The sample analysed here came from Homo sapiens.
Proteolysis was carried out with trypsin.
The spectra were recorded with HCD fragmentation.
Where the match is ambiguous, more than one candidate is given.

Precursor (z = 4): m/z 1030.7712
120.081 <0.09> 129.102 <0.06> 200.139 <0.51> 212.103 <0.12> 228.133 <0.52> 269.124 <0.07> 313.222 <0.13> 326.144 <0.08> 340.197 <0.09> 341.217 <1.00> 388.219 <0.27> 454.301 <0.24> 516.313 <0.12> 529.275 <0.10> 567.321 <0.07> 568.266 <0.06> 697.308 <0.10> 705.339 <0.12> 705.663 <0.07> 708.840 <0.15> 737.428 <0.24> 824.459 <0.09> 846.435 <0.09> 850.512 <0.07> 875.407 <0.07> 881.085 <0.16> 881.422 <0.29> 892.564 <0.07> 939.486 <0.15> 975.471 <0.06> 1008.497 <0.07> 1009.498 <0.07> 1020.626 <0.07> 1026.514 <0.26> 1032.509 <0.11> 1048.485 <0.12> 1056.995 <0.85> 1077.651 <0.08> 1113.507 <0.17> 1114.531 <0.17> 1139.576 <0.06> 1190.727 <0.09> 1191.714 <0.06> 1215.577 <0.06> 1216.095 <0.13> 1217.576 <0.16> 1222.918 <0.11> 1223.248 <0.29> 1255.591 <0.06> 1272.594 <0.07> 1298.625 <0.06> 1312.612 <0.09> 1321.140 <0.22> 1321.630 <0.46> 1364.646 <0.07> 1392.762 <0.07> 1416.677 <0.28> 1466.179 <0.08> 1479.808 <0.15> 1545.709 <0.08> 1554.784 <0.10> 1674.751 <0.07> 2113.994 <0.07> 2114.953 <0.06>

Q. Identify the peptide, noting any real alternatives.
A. NLLLPNKVQGISDSPNGFLPNNLEEPAC(cam)LENSEKPSGK, very high, 99%

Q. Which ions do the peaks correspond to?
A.
  341.22 b3
  1057.00 y19(2+)
  228.13 b2
  200.14 a2
  1321.63 y24(2+) M+1
  1223.25 y34(3+) M+1
  881.42 y24(3+) M+1
  1416.68 y13
  388.22 y4
  1026.51 precursor-17(4+)
  454.30 b4
  1321.14 y24(2+)
  881.09 y24(3+)
  939.49 b18-17(2+)
  1479.81 b14
  708.84 y13(2+)
  313.22 a3
  212.10 internal-PN
  1048.49 y19-17(2+)
  516.31 y5
  1222.92 y34(3+)
  697.31 internal-PNNLEE
  529.28 internal-PNGFL
  340.20 internal-PNK
  1312.61 y24-17(2+)
  846.44 y8
  1190.73 b11
  120.08 immonium F
  1545.71 y14
  326.14 internal-PNN
  1077.65 b10
  1674.75 y15
  1020.63 b9
  1364.65 y25(2+)
  1272.59 y23(2+)
  892.56 b8
  269.12 internal-PNG
  1392.76 b13
  567.32 internal-PNKVQ
  1215.58 y22(2+)
  975.47 y9
  129.10 y1-18

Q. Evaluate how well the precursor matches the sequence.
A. Calculated m/z 1030.7718 implies an error of -0.6 ppm.

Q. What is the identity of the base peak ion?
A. Peak m/z 341.217 -> b3: the first 3 residues (NLL), charge 1+.

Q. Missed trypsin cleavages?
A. Number missed: 1, directly after K7.

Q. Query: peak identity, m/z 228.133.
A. m/z: 228.133 | Ion: b2 | Description: the first 2 residues (NL), charge 1+